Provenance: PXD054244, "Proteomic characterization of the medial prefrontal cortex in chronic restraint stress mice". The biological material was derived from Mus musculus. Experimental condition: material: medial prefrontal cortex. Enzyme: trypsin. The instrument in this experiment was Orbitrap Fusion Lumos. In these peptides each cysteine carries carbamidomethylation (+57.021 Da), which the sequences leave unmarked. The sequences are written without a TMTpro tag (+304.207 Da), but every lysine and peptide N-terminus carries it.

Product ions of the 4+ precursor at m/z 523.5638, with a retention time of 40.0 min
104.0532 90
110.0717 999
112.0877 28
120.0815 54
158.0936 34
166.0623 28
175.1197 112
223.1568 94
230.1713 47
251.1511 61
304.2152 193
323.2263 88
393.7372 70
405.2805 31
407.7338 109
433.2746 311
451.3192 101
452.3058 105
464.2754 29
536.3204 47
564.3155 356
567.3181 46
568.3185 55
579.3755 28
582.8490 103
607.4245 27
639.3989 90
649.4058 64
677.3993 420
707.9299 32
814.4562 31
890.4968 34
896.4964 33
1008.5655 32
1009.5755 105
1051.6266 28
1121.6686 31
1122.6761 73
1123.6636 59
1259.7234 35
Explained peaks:
m/z 175.1197: y1
m/z 607.4245: y2
m/z 304.2152: y2++
m/z 582.8490: y7++
m/z 639.3989: y8++
m/z 707.9299: y9++
m/z 433.2746: b1
m/z 564.3155: b2
m/z 677.3993: b3
m/z 814.4562: b4
m/z 407.7338: b4++
m/z 464.2754: b5++
m/z 158.0936: y1-NH3
m/z 405.2805: a1
m/z 536.3204: a2
m/z 649.4058: a3
m/z 223.1568: internal LH-CO
m/z 251.1511: internal LH
m/z 104.0532: imm M
m/z 110.0717: imm H
m/z 112.0877: imm R-NH3
Ranked matches:
* QMLHILSLEDKR	near certain
Modified residues: only the fixed ones | Error: +4.5 ppm | Explained intensity: 76% | Taxon: Mus musculus